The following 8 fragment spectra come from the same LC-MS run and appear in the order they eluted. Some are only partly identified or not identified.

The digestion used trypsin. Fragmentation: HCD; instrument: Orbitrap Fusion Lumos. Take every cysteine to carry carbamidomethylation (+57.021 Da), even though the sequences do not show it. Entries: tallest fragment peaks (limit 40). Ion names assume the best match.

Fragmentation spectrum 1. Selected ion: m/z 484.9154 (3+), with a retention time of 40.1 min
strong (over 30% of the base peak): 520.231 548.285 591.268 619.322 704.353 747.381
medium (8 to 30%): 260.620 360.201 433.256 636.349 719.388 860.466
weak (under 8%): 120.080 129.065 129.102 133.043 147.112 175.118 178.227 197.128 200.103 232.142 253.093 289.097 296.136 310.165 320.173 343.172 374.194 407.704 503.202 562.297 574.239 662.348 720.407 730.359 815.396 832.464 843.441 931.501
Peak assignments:
y1+: 175.118
y2+: 232.142
y3+: 360.201
y4+: 520.231
y4++: 260.620
y5+: 591.268
y5++: 296.136
y6+: 704.353
b2+: 320.173
b3+: 433.256
b4+: 548.285
b5+: 619.322
b5++: 310.165
b6+: 747.381
b6++: 374.194
b7+: 860.466
b8+: 931.501
y3-NH3+: 343.172
y4-NH3+: 503.202
y5-NH3+: 574.239
b6-NH3+: 730.359
b7-NH3+: 843.441
a6+: 719.388
int. AQ: 200.103
int. CQ: 289.097
imm C(cam): 133.043
Assignment: RYLDAQLACQGR picked at isotope +2 (0.99)
Modified residues: only the fixed ones
Residues the ladder does not order: R1-Y2

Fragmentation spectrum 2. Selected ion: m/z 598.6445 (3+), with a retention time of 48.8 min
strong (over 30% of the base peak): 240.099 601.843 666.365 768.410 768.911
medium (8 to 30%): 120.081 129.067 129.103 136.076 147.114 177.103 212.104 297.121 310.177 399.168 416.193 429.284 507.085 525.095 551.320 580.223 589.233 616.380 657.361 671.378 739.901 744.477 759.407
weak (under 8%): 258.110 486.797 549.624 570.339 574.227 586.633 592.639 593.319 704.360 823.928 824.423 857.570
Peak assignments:
y1+: 147.114
y5+: 616.380
y6+: 744.477
y7++: 429.284
y8++: 486.797
y9++: 551.320
y10++: 601.843
y11++: 666.365
y12++: 739.901
y13++: 768.410
b2+: 258.110
y1-H2O+: 129.103
y11-H2O++: 657.361
y13-H2O++: 759.407
y14-NH3++: 823.928
b2-H2O+: 240.099
b3-H2O+: 297.121
precursor-NH3+++: 592.639
imm F: 120.081
y13++ isotope: 768.911
y14-NH3++ isotope: 824.423
Assignment: EQGFETEDIKEIARK picked at isotope +1 (0.99)
Modified residues: none
Residues the ladder does not order: E1-Q2, E11-R14

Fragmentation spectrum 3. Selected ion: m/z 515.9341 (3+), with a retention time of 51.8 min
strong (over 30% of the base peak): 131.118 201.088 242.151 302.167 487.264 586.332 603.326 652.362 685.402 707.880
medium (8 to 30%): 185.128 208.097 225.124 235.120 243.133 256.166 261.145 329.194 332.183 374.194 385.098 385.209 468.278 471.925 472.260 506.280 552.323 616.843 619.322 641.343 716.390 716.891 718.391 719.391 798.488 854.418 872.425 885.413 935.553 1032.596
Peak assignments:
y5+: 603.326
y5++: 302.167
b6+: 641.343
b9+: 872.425
b9-H2O+: 854.418
Assignment: AGHIYVSGSAPSFPR (0.80)

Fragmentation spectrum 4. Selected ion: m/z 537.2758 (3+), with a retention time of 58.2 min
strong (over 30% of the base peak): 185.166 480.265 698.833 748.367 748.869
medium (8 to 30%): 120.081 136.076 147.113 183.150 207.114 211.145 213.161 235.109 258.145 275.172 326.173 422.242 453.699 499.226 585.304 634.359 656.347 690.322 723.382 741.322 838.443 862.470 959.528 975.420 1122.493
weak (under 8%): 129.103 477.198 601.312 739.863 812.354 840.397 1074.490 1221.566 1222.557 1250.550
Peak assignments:
y1+: 147.113
y2+: 275.172
y3+: 422.242
y4+: 585.304
y5+: 656.347
y10++: 698.833
y11++: 748.367
b2+: 213.161
y1-H2O+: 129.103
y2-NH3+: 258.145
y10-NH3++: 690.322
a2+: 185.166
int. AY-CO: 207.114
int. AY: 235.109
imm F: 120.081
imm Y: 136.076
y11++ isotope: 748.869
Assignment: IVYREYEAYFQK picked at isotope +1 (0.99)
Modified residues: none
Residues the ladder does not order: Y3-E7

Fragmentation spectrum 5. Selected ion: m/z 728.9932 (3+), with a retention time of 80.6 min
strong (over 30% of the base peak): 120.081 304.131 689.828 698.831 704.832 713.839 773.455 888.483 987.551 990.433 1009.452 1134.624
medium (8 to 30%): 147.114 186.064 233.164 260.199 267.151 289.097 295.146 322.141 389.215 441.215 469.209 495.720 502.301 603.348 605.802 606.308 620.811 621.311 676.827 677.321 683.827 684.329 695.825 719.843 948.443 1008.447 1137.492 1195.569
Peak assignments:
y1+: 147.114
y8+: 990.433
y8++: 495.720
y9+: 1137.492
y15++: 948.443
b2+: 289.097
imm F: 120.081
Assignment: CQFFTYSLFPEDCRGEK picked at isotope +1 (0.55)

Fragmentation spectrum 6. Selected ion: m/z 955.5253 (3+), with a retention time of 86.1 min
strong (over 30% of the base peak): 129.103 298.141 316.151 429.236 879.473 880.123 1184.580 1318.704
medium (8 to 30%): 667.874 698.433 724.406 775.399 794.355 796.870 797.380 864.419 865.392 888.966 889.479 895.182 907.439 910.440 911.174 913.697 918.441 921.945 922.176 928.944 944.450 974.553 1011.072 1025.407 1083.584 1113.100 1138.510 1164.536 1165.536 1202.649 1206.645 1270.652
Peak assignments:
y6+: 698.433
y8+: 974.553
y10+: 1202.649
y22++: 1318.704
y22+++: 879.473
b11++: 667.874
b12++: 724.406
b15++: 888.966
b18++: 1083.584
y1-H2O+: 129.103
Assignment: VKPQQLVQHFEIDVDIFEPQGIRK picked at isotope +1 (0.90)
Modified residues: none
Residues the ladder does not order: V1-K2, P3-E11, D13-V14, F17-E18, P19-K24

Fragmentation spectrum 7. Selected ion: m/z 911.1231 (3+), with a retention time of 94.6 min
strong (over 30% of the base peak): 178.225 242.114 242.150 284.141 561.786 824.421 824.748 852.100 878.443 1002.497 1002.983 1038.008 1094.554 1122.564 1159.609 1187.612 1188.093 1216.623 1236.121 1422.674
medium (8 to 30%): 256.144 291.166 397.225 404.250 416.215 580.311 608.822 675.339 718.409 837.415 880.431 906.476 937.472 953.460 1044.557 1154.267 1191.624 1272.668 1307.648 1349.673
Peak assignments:
y3+: 291.166
y4+: 404.250
y8+: 718.409
y9+: 878.443
y11+: 1122.564
y11++: 561.786
y13+: 1307.648
y14+: 1422.674
y17++: 880.431
y19++: 1002.497
y20++: 1038.008
y21++: 1094.554
y23++: 1236.121
y23+++: 824.421
b3-H2O+: 242.114
int. PW-CO: 256.144
int. PW: 284.141
int. PWI: 397.225
y23+++ isotope: 824.748
Assignment: GTTPWIAMLSHLN[Deamidated]GQPFCGGSLLGSK picked at isotope +1 (0.90)
Modified residues: deamidation on N13
Residues the ladder does not order: G1-T3, P4-W5, M8-L9, S10-L12, G14-Q15, P16-F17, G19-L22, G24-K26

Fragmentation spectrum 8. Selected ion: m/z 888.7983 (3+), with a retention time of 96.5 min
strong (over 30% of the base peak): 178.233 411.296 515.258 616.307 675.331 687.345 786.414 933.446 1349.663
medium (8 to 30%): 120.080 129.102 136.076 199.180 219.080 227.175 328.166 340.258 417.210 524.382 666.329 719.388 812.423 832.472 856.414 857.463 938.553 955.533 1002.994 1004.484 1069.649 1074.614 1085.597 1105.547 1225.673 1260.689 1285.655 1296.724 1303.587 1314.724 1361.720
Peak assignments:
y4+: 515.258
y5+: 616.307
y6+: 687.345
y7+: 786.414
y8+: 933.446
y9+: 1004.484
y10+: 1105.547
y12+: 1349.663
y12++: 675.331
b2+: 227.175
b3+: 340.258
b4+: 411.296
b5+: 524.382
b9+: 938.553
b13+: 1314.724
y12-CH4SO+: 1285.655
y12-H2O++: 666.329
b12-H2O+: 1225.673
b13-H2O+: 1296.724
a2+: 199.180
int. AM[Oxidation]: 219.080
imm F: 120.080
Assignment: ILLAIGGWNFGTAPFTAM[Oxidation]VATPENR picked at isotope +1 (0.99)
Modified residues: oxidation on M18
Residues the ladder does not order: G6-N9, F10-A13, P14-F15, P22-R25